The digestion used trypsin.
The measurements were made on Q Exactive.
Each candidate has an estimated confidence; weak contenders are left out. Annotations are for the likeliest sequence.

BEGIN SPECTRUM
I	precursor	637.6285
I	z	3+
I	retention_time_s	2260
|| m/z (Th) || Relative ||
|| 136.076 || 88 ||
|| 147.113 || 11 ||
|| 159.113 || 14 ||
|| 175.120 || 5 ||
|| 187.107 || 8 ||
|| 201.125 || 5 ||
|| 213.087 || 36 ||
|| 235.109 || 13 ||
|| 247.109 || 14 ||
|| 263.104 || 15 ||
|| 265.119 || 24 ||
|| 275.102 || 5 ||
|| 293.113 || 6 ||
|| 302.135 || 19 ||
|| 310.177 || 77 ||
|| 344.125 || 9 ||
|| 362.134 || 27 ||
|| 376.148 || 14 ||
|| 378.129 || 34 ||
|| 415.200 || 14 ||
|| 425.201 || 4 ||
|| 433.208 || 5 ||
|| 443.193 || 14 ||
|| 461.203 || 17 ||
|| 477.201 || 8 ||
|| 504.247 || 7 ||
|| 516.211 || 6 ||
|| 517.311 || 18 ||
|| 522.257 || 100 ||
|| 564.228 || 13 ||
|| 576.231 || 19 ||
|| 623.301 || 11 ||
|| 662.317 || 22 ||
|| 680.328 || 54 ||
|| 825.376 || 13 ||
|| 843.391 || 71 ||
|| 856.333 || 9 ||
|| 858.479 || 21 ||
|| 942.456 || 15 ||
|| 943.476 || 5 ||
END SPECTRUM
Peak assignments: 147.113: y1 +K | 310.177: y2 +Y | 425.201: y3 +D | 522.257: y4 +P | 623.301: y5 +T | 680.328: y6 +G | 843.391: y7 +Y | 942.456: y8 +V | 293.113: b2 +EY | 856.333: b7 | 504.247: y4-H2O | 662.317: y6-H2O | 825.376: y7-H2O | 275.102: b2-H2O | 362.134: b3-H2O | 461.203: b4-H2O | 576.231: b5-H2O | 265.119: a2 | 159.113: int. SV-CO | 187.107: int. SV | 213.087: int. PD | 235.109: int. DF-CO | 263.104: int. DF | 302.135: int. SVD | 376.148: int. PDY | 378.129: int. DFD | 477.201: int. VDFD | 136.076: Imm-Y
Peptide: EYSVDFDIVYGTPDYK - confident, 99%
Elemental formula: C89H123N17O30
Calculated monoisotopic mass: 1909.8622 Da
Precursor error: +0.8 ppm
Explained intensity: 85%
Cleavages seen: 10 of 15
Residues whose order the peaks leave open: E1-Y2, S3-D7